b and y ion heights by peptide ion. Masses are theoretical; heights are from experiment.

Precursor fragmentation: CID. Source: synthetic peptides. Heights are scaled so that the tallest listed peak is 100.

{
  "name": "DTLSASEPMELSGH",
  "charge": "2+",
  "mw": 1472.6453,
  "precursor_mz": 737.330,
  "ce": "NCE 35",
  "Mz": [213.098, 217.082, 300.130, 330.166, 413.214, 417.198, 450.200, 488.235, 529.235, 542.257, 572.751, 575.267, 629.293, 673.297, 679.816, 704.310, 770.350, 801.362, 899.393, 932.403, 986.425, 1057.462, 1061.446, 1144.494, 1174.530, 1257.578, 1261.562, 1318.583, 1358.626],
  "int": [1, 1, 5, 3, 6, 5, 1, 8, 2, 3, 2, 10, 19, 5, 7, 32, 100, 2, 27, 3, 61, 21, 4, 23, 4, 1, 2, 2, 1],
  "ion": ["y2", "b2", "y3", "b3", "y4", "b4", "y8^2+", "b5", "y10^2+", "y5", "y11^2+", "b6", "y12^2+", "y6", "y13^2+", "b7", "y7", "b8", "y8", "b9", "y9", "y10", "b10", "y11", "b11", "y12", "b12", "b13", "y13"]
}

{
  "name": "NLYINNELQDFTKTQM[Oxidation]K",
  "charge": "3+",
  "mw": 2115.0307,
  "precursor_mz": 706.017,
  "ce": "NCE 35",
  "Mz": [211.607, 228.134, 294.148, 391.198, 422.207, 450.236, 504.282, 507.750, 523.254, 571.779, 618.325, 628.321, 651.349, 692.842, 732.367, 749.864, 752.397, 806.885, 861.410, 863.427, 899.466, 911.952, 944.959, 974.494, 985.470, 1001.501, 1014.492, 1102.553, 1142.551, 1217.580, 1255.635],
  "int": [1, 4, 1, 10, 1, 1, 2, 1, 1, 1, 1, 1, 1, 3, 1, 4, 1, 17, 1, 44, 1, 1, 100, 1, 1, 1, 1, 1, 1, 1, 1],
  "ion": ["y3^2+", "b2", "y2", "b3", "y3", "y7^2+", "b4", "y8^2+", "y4", "y9^2+", "b5", "y10^2+", "y5", "y11^2+", "b6", "y12^2+", "y6", "y13^2+", "b7", "y14^2+", "y7", "b15^2+", "y15^2+", "b8", "b16^2+", "y16^2+", "y8", "b9", "y9", "b10", "y10"]
}

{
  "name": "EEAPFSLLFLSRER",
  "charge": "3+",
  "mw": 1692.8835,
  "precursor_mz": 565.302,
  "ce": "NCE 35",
  "Mz": [175.119, 259.092, 274.151, 304.162, 330.130, 330.693, 404.227, 427.182, 460.769, 517.311, 547.295, 560.827, 634.362, 660.379, 661.283, 682.888, 718.406, 760.393, 782.928, 807.447, 920.531, 1033.615, 1034.519],
  "int": [1, 1, 1, 1, 1, 1, 7, 1, 11, 6, 1, 4, 17, 1, 1, 100, 26, 1, 1, 1, 1, 1, 1],
  "ion": ["y1", "b2", "y4^2+", "y2", "b3", "y5^2+", "y6^2+", "b4", "y7^2+", "y8^2+", "y4", "y9^2+", "y10^2+", "y5", "b6", "y11^2+", "y12^2+", "b13^2+", "y13^2+", "y6", "y7", "y8", "b9"]
}

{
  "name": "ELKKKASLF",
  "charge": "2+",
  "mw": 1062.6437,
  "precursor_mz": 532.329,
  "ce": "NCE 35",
  "Mz": [166.086, 243.134, 279.170, 314.213, 349.732, 366.202, 371.229, 411.266, 437.239, 449.790, 467.808, 499.324, 565.334, 627.419, 693.429, 698.456, 785.488, 821.524, 898.572, 934.608],
  "int": [17, 9, 16, 5, 3, 9, 4, 37, 2, 100, 72, 16, 15, 5, 31, 5, 3, 18, 10, 1],
  "ion": ["y1", "b2", "y2", "b5^2+", "b6^2+", "y3", "b3", "y7^2+", "y4", "b8^2+", "y8^2+", "b4", "y5", "b5", "y6", "b6", "b7", "y7", "b8", "y8"]
}

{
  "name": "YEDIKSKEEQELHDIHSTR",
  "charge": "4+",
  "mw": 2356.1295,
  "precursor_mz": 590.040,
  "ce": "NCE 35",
  "Mz": [167.424, 175.119, 182.103, 205.119, 250.632, 276.167, 293.113, 307.174, 325.163, 363.199, 364.688, 369.856, 374.849, 408.140, 432.727, 433.217, 455.557, 460.549, 489.759, 497.248, 498.571, 500.258, 521.224, 541.269, 543.930, 554.281, 561.769, 570.280, 582.272, 612.978, 613.342, 618.310, 619.967, 625.799, 649.319, 650.673, 665.653, 682.831, 689.015, 694.664, 728.347, 728.369, 732.029, 736.351, 746.862, 747.353, 811.400, 815.391, 854.916, 864.446, 865.427, 872.905, 918.964, 929.447, 975.506, 978.512, 993.489, 997.976, 1041.492, 1097.540, 1107.554, 1122.531, 1235.613, 1250.590, 1379.633, 1492.717, 1493.698],
  "int": [1, 1, 1, 1, 14, 1, 8, 28, 1, 13, 4, 1, 1, 8, 1, 6, 1, 1, 11, 2, 2, 14, 2, 2, 2, 2, 1, 11, 9, 27, 27, 3, 4, 1, 1, 34, 3, 16, 100, 1, 7, 7, 19, 1, 1, 7, 1, 4, 10, 6, 7, 54, 2, 7, 1, 1, 1, 1, 1, 1, 1, 1, 1, 1, 1, 1, 1],
  "ion": ["y4^3+", "y1", "y3^2+", "y5^3+", "y4^2+", "y2", "b2", "y5^2+", "b5^2+", "y3", "y6^2+", "y9^3+", "b9^3+", "b3", "b7^2+", "y7^2+", "y11^3+", "b11^3+", "y8^2+", "b8^2+", "y12^3+", "y4", "b4", "y13^3+", "b13^3+", "y9^2+", "b9^2+", "y14^3+", "b14^3+", "y15^3+", "y5", "y10^2+", "b15^3+", "b10^2+", "b5", "y16^3+", "b16^3+", "y11^2+", "y17^3+", "b17^3+", "b18^3+", "y6", "y18^3+", "b6", "b12^2+", "y12^2+", "y13^2+", "b13^2+", "y14^2+", "b7", "y7", "b14^2+", "y15^2+", "b15^2+", "y16^2+", "y8", "b8", "b16^2+", "b17^2+", "y18^2+", "y9", "b9", "y10", "b10", "b11", "b12", "y12"]
}

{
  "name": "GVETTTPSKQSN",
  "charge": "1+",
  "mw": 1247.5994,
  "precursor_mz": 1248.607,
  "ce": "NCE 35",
  "Mz": [387.187, 476.246, 488.235, 563.278, 589.283, 660.331, 761.379, 773.368, 862.427, 901.463, 963.474, 1029.521, 1092.517, 1116.553, 1191.585],
  "int": [2, 4, 1, 4, 6, 100, 24, 1, 9, 14, 23, 60, 18, 40, 1],
  "ion": ["b4", "y4", "b5", "y5", "b6", "y6", "y7", "b8", "y8", "b9", "y9", "b10", "y10", "b11", "y11"]
}

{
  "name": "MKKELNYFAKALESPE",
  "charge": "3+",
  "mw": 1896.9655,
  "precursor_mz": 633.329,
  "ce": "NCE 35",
  "Mz": [245.113, 259.144, 260.143, 315.686, 332.145, 372.707, 387.206, 388.238, 454.239, 461.188, 496.258, 517.280, 527.773, 563.292, 574.272, 577.790, 627.339, 645.309, 662.858, 691.354, 719.400, 744.407, 773.404, 783.921, 819.922, 827.437, 844.441, 875.963, 883.970, 907.471, 991.509, 1054.539, 1125.576, 1154.573, 1253.671, 1268.616, 1324.708, 1437.792],
  "int": [16, 1, 1, 1, 7, 1, 1, 1, 2, 1, 1, 1, 6, 3, 1, 1, 1, 1, 1, 1, 15, 1, 2, 39, 8, 100, 6, 2, 2, 2, 3, 1, 1, 1, 1, 1, 1, 1],
  "ion": ["y2", "b4^2+", "b2", "b5^2+", "y3", "b6^2+", "y7^2+", "b3", "b7^2+", "y4", "y9^2+", "b4", "b8^2+", "b9^2+", "y5", "y10^2+", "b10^2+", "y6", "b11^2+", "y12^2+", "b12^2+", "b6", "y7", "b13^2+", "y14^2+", "b14^2+", "y8", "b15^2+", "y15^2+", "b7", "y9", "b8", "b9", "y10", "b10", "y11", "b11", "b12"]
}

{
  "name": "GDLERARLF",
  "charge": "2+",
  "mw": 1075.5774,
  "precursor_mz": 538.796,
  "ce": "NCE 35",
  "Mz": [166.086, 173.056, 279.170, 286.140, 286.145, 331.708, 396.230, 399.714, 415.182, 435.271, 452.772, 456.257, 506.309, 510.285, 571.283, 642.321, 662.410, 791.452, 798.422, 904.536, 911.506, 1019.563],
  "int": [8, 1, 3, 2, 2, 11, 2, 13, 3, 4, 100, 18, 16, 8, 2, 2, 4, 1, 2, 1, 6, 1],
  "ion": ["y1", "b2", "y2", "b3", "b5^2+", "y5^2+", "y6^2+", "b7^2+", "b4", "y3", "y7^2+", "b8^2+", "y4", "y8^2+", "b5", "b6", "y5", "y6", "b7", "y7", "b8", "y8"]
}

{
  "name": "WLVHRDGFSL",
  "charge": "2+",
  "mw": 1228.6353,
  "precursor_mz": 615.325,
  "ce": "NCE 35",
  "Mz": [219.134, 300.171, 346.703, 347.680, 366.202, 399.239, 404.217, 416.209, 423.224, 432.727, 465.743, 506.262, 522.285, 536.298, 538.251, 549.778, 692.399, 694.352, 807.426, 831.411, 864.448, 930.479, 1011.516, 1043.563, 1098.548],
  "int": [5, 36, 1, 1, 1, 10, 1, 17, 1, 3, 62, 46, 13, 17, 2, 41, 12, 42, 9, 99, 4, 100, 11, 7, 1],
  "ion": ["y2", "b2", "b5^2+", "y6^2+", "y3", "b3", "b6^2+", "y7^2+", "y4", "b7^2+", "y8^2+", "b8^2+", "y9^2+", "b4", "y5", "b9^2+", "b5", "y6", "b6", "y7", "b7", "y8", "b8", "y9", "b9"]
}

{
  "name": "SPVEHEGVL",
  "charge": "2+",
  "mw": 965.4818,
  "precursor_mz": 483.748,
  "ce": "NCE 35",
  "Mz": [185.092, 231.170, 275.635, 277.650, 284.160, 288.192, 340.156, 342.172, 368.667, 391.706, 413.203, 417.234, 418.201, 440.232, 550.262, 554.293, 679.305, 683.336, 736.326, 782.404, 835.394, 879.457],
  "int": [7, 4, 1, 1, 7, 1, 2, 1, 9, 15, 5, 10, 100, 39, 10, 8, 7, 16, 18, 26, 84, 1],
  "ion": ["b2", "y2", "b5^2+", "y5^2+", "b3", "y3", "b6^2+", "y6^2+", "b7^2+", "y7^2+", "b4", "y4", "b8^2+", "y8^2+", "b5", "y5", "b6", "y6", "b7", "y7", "b8", "y8"]
}